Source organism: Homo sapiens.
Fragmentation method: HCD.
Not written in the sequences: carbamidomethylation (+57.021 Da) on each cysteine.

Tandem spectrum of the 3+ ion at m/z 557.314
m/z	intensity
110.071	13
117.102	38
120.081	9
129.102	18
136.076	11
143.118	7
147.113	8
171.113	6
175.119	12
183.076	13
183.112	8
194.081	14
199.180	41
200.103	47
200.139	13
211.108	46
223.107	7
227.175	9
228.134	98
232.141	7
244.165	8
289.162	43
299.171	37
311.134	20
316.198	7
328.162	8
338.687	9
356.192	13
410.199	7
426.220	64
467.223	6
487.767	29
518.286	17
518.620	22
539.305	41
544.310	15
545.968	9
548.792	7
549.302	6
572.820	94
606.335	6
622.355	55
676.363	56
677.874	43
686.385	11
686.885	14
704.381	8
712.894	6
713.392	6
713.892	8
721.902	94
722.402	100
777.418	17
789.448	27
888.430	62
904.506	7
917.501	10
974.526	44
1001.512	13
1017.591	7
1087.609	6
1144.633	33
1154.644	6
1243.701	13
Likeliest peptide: VQAQVGLGQLHLHGGR - 0.99
Elemental formula: C72H120N26O20
Calculated mass: 1668.9172 Da
Matched intensity: 74%
Bonds covered: 14 of 15
Protein's organism: Homo sapiens
Neutral mass: 1668.920 Da
Explained peaks: 175.119 [y1], 232.141 [y2], 289.162 [y3], 426.220 [y4], 539.305 [y5], 676.363 [y6], 338.687 [y6^2], 789.448 [y7], 917.501 [y8], 974.526 [y9], 487.767 [y9^2], 1087.609 [y10], 544.310 [y10^2], 1144.633 [y11], 572.820 [y11^2], 1243.701 [y12], 622.355 [y12^2], 686.385 [y13^2], 721.902 [y14^2], 228.134 [b2], 299.171 [b3], 677.874 [y13-NH3^2], 713.392 [y14-NH3^2], 777.418 [y15-NH3^2], 211.108 [b2-NH3], 410.199 [b4-NH3], 200.139 [a2], 143.118 [int. GL-CO], 171.113 [int. GL], 200.103 [int. QA], 328.162 [int. QAQ], 356.192 [int. AQVG], 110.071 [imm H], 686.885 [y13^2 iso1], 713.892 [y14-NH3^2 iso1], 722.402 [y14^2 iso1]